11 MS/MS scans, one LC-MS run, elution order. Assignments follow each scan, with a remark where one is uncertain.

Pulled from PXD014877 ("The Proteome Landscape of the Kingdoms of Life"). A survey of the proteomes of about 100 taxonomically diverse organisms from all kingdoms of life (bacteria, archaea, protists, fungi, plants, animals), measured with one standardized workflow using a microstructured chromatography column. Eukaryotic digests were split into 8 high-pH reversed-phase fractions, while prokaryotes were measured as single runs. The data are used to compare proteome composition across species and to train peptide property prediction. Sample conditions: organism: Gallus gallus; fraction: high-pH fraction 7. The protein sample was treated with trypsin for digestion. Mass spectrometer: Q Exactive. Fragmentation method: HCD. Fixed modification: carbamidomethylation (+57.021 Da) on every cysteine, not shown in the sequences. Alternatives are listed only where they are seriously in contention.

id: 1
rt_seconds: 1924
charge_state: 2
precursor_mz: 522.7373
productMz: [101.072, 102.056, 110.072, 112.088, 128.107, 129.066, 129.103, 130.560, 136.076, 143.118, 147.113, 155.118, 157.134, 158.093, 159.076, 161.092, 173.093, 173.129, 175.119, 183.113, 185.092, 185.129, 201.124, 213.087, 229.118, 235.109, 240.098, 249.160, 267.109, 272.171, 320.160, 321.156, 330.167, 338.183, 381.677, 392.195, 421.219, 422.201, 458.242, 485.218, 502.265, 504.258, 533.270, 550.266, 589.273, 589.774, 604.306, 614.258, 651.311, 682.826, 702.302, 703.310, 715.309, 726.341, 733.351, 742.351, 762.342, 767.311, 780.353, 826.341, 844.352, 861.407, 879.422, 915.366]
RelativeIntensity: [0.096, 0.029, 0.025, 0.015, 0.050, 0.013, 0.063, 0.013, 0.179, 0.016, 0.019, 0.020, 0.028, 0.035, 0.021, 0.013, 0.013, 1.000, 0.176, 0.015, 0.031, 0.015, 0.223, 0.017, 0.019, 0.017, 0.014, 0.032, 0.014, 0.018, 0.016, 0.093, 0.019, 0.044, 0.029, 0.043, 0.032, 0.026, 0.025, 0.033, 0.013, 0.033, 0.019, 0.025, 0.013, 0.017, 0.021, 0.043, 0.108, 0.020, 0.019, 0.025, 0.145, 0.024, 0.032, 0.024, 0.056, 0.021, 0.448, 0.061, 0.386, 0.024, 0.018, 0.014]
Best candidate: TVETEM[Oxidation]YR 0.99
Monoisotopic mass: 1043.4594 Da; Bond coverage: 6 of 7
Fragment ions: {"102.06": "imm. E", "112.09": "imm. R-NH3", "136.08": "imm. Y", "158.09": "y1-NH3", "173.13": "a2", "175.12": "y1", "183.11": "b2-H2O", "201.12": "b2", "229.12": "int(VE)", "321.16": "y2-NH3", "330.17": "b3", "338.18": "y2", "421.22": "y3-CH4SO", "485.22": "y3", "550.27": "y4-CH4SO", "614.26": "y4", "651.31": "y5-CH4SO", "715.31": "y5", "780.35": "y6-CH4SO", "826.34": "y6-H2O", "844.35": "y6", "879.42": "y7-CH4SO"}

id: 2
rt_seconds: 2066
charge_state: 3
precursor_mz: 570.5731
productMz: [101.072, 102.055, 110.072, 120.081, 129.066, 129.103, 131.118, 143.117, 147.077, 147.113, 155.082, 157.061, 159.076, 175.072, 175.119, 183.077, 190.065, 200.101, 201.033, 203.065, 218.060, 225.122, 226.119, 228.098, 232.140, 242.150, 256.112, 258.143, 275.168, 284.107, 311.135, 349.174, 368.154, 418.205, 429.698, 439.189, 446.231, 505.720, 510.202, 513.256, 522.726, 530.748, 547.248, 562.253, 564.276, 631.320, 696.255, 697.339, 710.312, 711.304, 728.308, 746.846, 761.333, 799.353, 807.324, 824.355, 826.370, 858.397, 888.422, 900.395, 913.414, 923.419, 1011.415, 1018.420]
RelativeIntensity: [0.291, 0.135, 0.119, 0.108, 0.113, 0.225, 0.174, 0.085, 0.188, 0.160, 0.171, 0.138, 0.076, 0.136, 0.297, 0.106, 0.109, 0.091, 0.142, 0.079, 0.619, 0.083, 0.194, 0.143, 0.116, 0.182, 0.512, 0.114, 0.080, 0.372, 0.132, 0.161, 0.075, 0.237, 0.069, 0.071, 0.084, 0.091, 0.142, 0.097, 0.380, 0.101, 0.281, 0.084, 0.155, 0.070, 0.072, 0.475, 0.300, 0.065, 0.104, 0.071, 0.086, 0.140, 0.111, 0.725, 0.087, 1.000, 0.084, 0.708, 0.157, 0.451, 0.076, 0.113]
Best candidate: SSASDSDFSEPSNHSR 0.90
Monoisotopic mass: 1708.6925 Da; Bond coverage: 7 of 15
Fragment ions: {"102.06": "imm. E", "110.07": "imm. H", "120.08": "imm. F", "147.08": "a2", "157.06": "b2-H2O", "175.07": "b2", "175.12": "y1", "228.10": "b3-H2O", "349.17": "y6++", "513.26": "y4", "530.75": "y9++", "697.34": "y6", "826.37": "y7", "913.41": "y8"}
Likely also present: GCVNYEGADR (2+), giving b2 218.06, y4 418.21, y5 547.25, y6 710.31, y7 824.36, y8 923.42

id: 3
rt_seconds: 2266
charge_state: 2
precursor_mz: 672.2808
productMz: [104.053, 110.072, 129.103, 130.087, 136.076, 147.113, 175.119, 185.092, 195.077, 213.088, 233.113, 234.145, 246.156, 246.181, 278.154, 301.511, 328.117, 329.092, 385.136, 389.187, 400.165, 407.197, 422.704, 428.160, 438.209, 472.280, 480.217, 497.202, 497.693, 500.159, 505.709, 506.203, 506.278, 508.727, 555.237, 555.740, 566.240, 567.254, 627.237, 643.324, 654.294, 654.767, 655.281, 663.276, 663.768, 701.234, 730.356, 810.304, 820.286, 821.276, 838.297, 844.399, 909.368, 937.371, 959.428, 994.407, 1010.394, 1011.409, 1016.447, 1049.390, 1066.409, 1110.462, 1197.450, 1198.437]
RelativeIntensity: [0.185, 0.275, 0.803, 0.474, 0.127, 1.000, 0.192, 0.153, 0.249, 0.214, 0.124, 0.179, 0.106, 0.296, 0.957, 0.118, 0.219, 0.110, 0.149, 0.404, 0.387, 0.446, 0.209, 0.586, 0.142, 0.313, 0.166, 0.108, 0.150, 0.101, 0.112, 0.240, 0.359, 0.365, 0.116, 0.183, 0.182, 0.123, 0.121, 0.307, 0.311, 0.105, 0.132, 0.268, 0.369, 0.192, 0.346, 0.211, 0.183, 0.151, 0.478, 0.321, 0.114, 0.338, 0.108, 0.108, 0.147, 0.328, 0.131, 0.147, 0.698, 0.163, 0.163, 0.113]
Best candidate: [Gln->pyro-Glu]-QTDGDNSHVEMK 0.99
Monoisotopic mass: 1342.5459 Da; Bond coverage: 10 of 11
Fragment ions: {"104.05": "imm. M", "110.07": "imm. H", "129.10": "y1-H2O", "130.09": "y1-NH3", "147.11": "y1", "185.09": "a2", "195.08": "b2-H2O", "213.09": "b2", "278.15": "y2", "328.12": "b3", "385.14": "b4", "389.19": "y3-H2O", "407.20": "y3", "422.70": "y7++", "438.21": "int(NSHV)", "480.22": "y8++", "500.16": "b5", "508.73": "y9++", "566.24": "y10++", "643.32": "y5", "663.28": "prec-H2O++", "663.77": "prec-NH3++", "701.23": "b7", "730.36": "y6", "810.30": "a8", "820.29": "b8-H2O", "821.28": "b8-NH3", "838.30": "b8", "844.40": "y7", "909.37": "a9", "937.37": "b9", "959.43": "y8", "1016.45": "y9", "1049.39": "b10-NH3", "1066.41": "b10", "1197.45": "b11"}

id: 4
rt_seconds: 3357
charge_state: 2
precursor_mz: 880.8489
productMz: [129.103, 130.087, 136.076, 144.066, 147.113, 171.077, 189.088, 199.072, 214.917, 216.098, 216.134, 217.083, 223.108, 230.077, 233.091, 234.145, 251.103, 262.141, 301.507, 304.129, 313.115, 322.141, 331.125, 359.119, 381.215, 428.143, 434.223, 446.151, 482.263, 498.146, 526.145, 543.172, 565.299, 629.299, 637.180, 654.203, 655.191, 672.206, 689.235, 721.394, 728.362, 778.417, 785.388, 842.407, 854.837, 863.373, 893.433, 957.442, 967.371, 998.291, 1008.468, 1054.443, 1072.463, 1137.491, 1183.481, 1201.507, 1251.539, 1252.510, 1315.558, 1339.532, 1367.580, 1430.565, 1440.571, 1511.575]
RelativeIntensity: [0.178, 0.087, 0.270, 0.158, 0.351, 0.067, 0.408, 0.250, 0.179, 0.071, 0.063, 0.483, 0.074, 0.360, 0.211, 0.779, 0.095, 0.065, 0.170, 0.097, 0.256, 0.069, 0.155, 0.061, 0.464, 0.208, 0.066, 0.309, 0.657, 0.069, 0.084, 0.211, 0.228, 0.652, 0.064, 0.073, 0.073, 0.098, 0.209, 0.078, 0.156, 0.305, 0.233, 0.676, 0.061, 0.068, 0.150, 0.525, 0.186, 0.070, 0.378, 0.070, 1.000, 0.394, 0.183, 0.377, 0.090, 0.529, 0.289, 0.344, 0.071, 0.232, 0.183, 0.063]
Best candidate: DTNDNEDDGGVM[Oxidation]TFSK 0.99
Monoisotopic mass: 1759.6843 Da; Bond coverage: 14 of 15
Fragment ions: {"129.10": "y1-H2O", "130.09": "y1-NH3", "147.11": "y1", "189.09": "a2", "199.07": "b2-H2O", "216.10": "int(TN)", "216.13": "y2-H2O", "217.08": "b2", "230.08": "int(ND)", "234.15": "y2", "313.12": "b3-H2O", "331.13": "b3", "359.12": "int(DNE)", "381.22": "y3", "428.14": "b4-H2O", "446.15": "b4", "482.26": "y4", "543.17": "b5-NH3", "565.30": "y5-CH4SO", "629.30": "y5", "672.21": "b6-NH3", "689.24": "b6", "721.39": "y7-CH4SO", "728.36": "y6", "785.39": "y7", "842.41": "y8", "893.43": "y9-CH4SO", "957.44": "y9", "1008.47": "y10-CH4SO", "1054.44": "y10-H2O", "1072.46": "y10", "1201.51": "y11", "1315.56": "y12", "1430.57": "y13"}

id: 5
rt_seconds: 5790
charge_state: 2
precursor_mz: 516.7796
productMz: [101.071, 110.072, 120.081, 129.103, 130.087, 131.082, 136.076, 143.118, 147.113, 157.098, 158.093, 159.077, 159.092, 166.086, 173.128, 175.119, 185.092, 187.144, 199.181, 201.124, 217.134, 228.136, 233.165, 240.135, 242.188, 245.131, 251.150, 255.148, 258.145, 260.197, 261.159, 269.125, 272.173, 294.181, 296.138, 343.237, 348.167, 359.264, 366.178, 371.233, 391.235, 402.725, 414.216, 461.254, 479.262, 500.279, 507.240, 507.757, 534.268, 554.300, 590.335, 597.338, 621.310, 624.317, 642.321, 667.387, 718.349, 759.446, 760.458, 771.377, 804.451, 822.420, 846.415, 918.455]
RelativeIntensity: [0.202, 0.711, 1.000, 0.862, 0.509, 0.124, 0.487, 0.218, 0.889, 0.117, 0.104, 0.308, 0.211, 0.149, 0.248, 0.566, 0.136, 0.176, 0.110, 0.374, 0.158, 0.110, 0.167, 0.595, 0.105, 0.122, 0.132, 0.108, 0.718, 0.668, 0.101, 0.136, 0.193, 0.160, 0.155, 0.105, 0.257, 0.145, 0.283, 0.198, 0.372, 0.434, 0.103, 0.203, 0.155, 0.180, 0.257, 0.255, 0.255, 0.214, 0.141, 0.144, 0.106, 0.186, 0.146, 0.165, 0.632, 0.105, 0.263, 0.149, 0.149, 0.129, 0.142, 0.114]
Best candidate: EVHLYPFK 0.99
Monoisotopic mass: 1031.5440 Da; Bond coverage: 6 of 7
Fragment ions: {"110.07": "imm. H", "120.08": "imm. F", "129.10": "y1-H2O", "130.09": "y1-NH3", "136.08": "imm. Y", "147.11": "y1", "201.12": "a2", "217.13": "int(PF-CO)", "240.14": "b4++", "245.13": "int(PF)", "251.15": "int(HL)", "294.18": "y2", "348.17": "b3-H2O", "366.18": "b3", "391.24": "y3", "402.73": "y6++", "414.22": "int(HLY)", "461.25": "b4-H2O", "479.26": "b4", "554.30": "y4", "624.32": "b5-H2O", "642.32": "b5", "667.39": "y5"}

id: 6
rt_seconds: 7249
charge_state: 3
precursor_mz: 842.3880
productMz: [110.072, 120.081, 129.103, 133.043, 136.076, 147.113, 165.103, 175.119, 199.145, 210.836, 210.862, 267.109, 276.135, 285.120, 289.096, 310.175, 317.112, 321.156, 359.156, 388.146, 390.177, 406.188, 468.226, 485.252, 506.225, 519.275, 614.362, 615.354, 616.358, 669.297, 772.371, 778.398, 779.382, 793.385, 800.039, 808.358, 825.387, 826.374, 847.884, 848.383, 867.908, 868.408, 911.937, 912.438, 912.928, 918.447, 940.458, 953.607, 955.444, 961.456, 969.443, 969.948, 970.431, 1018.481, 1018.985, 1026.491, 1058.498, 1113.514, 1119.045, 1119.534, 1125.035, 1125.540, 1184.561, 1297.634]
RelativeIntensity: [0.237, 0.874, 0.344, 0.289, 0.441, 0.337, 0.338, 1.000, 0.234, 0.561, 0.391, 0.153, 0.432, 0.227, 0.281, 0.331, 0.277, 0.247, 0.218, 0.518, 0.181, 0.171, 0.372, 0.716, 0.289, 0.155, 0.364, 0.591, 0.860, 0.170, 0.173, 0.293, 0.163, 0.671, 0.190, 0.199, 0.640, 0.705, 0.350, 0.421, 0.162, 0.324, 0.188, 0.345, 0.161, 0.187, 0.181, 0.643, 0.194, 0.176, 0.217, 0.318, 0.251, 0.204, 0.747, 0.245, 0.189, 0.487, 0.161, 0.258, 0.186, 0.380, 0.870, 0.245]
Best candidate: AGCSIVDKPEGGGGYHFPEWAYK 0.90
Monoisotopic mass: 2524.1481 Da; Bond coverage: 9 of 22
Fragment ions: {"110.07": "imm. H", "120.08": "imm. F", "129.10": "y1-H2O", "133.04": "imm. C(cam)", "136.08": "imm. Y", "147.11": "y1", "289.10": "b3", "310.18": "y2", "669.30": "y11-NH3++", "793.39": "y6", "847.88": "y15++", "848.38": "y15++ 13C", "911.94": "y16++", "912.44": "y16++ 13C", "940.46": "y7", "969.44": "y17++", "969.95": "y17++ 13C", "1018.99": "y18++", "1119.05": "y20++"}

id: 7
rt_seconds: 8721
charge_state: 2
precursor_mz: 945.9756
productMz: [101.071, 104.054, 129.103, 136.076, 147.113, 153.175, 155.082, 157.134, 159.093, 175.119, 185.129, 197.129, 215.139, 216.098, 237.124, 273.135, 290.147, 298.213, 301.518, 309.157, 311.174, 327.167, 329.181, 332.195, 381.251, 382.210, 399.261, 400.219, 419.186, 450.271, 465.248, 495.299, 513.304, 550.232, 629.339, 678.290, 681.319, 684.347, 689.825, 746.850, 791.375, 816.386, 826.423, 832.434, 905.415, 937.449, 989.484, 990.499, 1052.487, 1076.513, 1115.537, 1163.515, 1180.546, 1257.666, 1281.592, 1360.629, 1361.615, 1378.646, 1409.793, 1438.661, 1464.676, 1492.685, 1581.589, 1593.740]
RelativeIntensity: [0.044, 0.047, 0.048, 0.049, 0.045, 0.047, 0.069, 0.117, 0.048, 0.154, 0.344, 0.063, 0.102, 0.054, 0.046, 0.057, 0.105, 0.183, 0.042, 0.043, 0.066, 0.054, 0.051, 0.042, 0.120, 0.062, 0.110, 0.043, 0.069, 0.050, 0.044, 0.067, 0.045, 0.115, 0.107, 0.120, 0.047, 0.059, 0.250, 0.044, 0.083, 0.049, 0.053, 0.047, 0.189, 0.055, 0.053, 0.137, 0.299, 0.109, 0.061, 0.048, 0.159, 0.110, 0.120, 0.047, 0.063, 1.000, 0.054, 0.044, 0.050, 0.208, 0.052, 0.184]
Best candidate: ALITNPTQFNLQMEDR 0.99
Monoisotopic mass: 1889.9305 Da; Bond coverage: 14 of 15
Fragment ions: {"101.07": "imm. Q", "104.05": "imm. M", "157.13": "a2", "175.12": "y1", "185.13": "b2", "197.13": "int(IT-H2O)", "215.14": "int(IT)", "216.10": "int(TN)", "290.15": "y2", "298.21": "b3", "309.16": "int(PTQ-H2O)", "311.17": "int(ITN-H2O)", "327.17": "int(PTQ)", "329.18": "int(ITN)", "381.25": "b4-H2O", "399.26": "b4", "419.19": "y3", "495.30": "b5-H2O", "513.30": "b5", "550.23": "y4", "678.29": "y5", "681.32": "y11-NH3++", "689.83": "y11++", "746.85": "y12++", "791.38": "y6", "905.42": "y7", "1052.49": "y8", "1163.52": "y9-NH3", "1180.55": "y9", "1281.59": "y10", "1360.63": "y11-H2O", "1361.62": "y11-NH3", "1378.65": "y11", "1492.69": "y12", "1593.74": "y13"}
Likely also present: YPSFTSSGSCSSMSDPGLGTGGWSIANK (3+), giving y1 147.11, y3 332.20, y8 832.43, y10 990.50, y13 1257.67, b15 1581.59

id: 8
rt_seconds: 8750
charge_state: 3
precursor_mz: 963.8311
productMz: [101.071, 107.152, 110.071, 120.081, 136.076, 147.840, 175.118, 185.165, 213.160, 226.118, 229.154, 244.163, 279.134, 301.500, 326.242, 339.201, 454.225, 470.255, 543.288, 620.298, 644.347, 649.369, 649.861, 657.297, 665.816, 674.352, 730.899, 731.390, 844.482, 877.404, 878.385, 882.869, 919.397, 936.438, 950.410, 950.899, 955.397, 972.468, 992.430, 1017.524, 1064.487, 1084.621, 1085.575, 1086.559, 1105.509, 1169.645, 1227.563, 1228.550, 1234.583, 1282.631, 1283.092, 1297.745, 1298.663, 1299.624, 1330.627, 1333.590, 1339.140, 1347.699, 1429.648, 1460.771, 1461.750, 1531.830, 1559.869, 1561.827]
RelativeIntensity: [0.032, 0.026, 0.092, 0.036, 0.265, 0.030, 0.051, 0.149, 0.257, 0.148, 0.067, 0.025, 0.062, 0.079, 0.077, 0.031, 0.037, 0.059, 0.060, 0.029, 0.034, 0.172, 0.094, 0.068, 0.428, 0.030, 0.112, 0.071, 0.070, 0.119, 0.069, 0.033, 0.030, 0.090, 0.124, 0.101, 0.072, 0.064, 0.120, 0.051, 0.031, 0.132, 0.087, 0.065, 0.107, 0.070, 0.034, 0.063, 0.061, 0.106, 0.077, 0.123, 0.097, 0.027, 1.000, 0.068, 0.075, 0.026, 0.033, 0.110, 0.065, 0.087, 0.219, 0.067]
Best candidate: IVIFQSRPEVQYVPQLDQETENTR 0.90
Monoisotopic mass: 2888.4668 Da; Bond coverage: 11 of 23
Fragment ions: {"101.07": "imm. Q", "120.08": "imm. F", "136.08": "imm. Y", "175.12": "y1", "185.17": "a2", "213.16": "b2", "226.12": "int(PQ)", "326.24": "b3", "339.20": "int(PQL)", "620.30": "y5", "649.37": "b11++", "657.30": "y11-NH3++", "665.82": "y11++", "730.90": "b12++", "877.40": "y7", "992.43": "y8", "1105.51": "y9", "1169.65": "b10", "1282.63": "y21++", "1297.75": "b11", "1298.66": "b22-H2O++", "1330.63": "y11", "1339.14": "y22++", "1460.77": "b12", "1559.87": "b13"}

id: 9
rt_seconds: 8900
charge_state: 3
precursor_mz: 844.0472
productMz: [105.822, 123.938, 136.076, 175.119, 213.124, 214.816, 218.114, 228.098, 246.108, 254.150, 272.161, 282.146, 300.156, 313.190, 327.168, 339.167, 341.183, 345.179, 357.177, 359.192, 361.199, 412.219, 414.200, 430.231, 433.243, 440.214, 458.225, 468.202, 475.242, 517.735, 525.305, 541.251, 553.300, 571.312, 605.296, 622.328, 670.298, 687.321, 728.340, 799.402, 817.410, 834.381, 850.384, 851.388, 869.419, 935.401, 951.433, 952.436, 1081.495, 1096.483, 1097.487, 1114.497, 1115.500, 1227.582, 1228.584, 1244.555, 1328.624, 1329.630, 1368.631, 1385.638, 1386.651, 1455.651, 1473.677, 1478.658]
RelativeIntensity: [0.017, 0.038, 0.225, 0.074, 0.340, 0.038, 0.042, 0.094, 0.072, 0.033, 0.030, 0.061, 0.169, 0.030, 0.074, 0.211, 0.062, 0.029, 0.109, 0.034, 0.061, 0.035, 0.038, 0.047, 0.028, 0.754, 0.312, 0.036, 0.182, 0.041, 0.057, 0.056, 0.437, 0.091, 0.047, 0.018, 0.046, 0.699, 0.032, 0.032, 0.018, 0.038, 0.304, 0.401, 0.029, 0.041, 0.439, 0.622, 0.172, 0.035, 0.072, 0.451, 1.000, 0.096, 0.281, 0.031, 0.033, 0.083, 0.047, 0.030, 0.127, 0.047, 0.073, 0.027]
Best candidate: LCDFGSATTVAYYPDYSWSAQK 0.60
Fragment ions: {"136.08": "imm. Y", "433.24": "y4", "541.25": "y9++", "869.42": "y7", "935.40": "b9-H2O", "1081.50": "y9", "1244.56": "y10", "1478.66": "y12"}

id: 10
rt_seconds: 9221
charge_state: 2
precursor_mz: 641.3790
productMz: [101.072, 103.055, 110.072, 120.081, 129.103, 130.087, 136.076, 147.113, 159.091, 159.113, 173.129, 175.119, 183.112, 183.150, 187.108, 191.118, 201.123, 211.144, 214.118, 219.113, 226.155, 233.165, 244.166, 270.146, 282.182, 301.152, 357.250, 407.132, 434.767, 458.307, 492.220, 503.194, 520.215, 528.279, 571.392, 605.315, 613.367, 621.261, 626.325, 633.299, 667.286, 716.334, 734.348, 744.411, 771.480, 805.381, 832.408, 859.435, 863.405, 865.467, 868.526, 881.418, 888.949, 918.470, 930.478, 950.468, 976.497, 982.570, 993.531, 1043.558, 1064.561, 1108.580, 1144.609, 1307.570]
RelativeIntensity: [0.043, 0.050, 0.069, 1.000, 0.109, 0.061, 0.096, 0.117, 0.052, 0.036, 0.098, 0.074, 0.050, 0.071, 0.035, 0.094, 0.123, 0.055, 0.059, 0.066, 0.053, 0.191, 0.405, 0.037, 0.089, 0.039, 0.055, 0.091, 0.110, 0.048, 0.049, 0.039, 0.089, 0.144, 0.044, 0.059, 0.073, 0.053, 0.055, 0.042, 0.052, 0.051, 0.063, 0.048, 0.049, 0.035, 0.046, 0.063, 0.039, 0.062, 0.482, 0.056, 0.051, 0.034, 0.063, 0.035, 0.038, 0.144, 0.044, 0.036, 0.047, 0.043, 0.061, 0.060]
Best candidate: LSVNPEALAVLR 0.99
Monoisotopic mass: 1280.7452 Da; Bond coverage: 7 of 11
Fragment ions: {"173.13": "a2", "175.12": "y1", "183.11": "b2-H2O", "201.12": "b2", "282.18": "b3-H2O", "301.15": "int(SVN)", "434.77": "y8++", "458.31": "y4", "571.39": "y5", "771.48": "y7", "868.53": "y8", "982.57": "y9"}

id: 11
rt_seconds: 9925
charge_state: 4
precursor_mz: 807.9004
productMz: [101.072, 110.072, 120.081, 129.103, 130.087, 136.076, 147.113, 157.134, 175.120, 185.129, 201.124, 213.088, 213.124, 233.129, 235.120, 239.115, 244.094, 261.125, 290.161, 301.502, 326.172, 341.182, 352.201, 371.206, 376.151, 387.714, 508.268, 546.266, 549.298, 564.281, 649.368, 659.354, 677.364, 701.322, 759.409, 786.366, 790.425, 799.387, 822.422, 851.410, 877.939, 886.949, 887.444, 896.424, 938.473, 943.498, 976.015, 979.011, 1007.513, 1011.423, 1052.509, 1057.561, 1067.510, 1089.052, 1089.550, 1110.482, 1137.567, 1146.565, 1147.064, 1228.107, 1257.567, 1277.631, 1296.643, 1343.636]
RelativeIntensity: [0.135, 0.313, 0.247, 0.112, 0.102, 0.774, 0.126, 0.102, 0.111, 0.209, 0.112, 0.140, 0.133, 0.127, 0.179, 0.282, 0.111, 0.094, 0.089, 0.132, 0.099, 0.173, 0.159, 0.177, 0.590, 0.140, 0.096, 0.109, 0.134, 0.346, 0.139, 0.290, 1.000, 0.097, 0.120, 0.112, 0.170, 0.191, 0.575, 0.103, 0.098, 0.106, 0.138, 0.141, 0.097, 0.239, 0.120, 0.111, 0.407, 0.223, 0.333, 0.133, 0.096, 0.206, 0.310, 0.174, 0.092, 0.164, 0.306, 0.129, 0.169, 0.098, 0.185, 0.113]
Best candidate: HTLPDLPYDYGALEPHISAEIM[Oxidation]QLHHSK 0.99
Monoisotopic mass: 3227.5710 Da; Bond coverage: 16 of 27
Fragment ions: {"101.07": "imm. Q", "110.07": "imm. H", "129.10": "y1-H2O", "130.09": "y1-NH3", "136.08": "imm. Y", "147.11": "y1", "157.13": "int(AL-CO)", "185.13": "int(AL)", "201.12": "int(IS)", "213.09": "int(PD)", "233.13": "int(PY-CO)", "235.12": "int(PH)", "239.12": "b2", "261.13": "int(PY)", "326.17": "int(LPD)", "352.20": "b3", "371.21": "y3", "376.15": "int(PYD)", "387.71": "b7++", "508.27": "y4", "546.27": "b5-H2O", "564.28": "b5", "649.37": "a6", "659.35": "b6-H2O", "677.36": "b6", "701.32": "int(PDLPYD)", "790.43": "y14-CH4SO++", "822.42": "y14++", "851.41": "y22+++", "877.94": "y15-H2O++", "886.95": "y15++", "887.44": "y15++ 13C", "943.50": "y16++", "979.01": "y17++", "1007.51": "y18++", "1052.51": "b9", "1089.05": "y19++", "1089.55": "y19++ 13C", "1137.57": "y20-H2O++", "1146.57": "y20++", "1147.06": "y20++ 13C", "1228.11": "y21++", "1296.64": "y11", "1343.64": "b12"}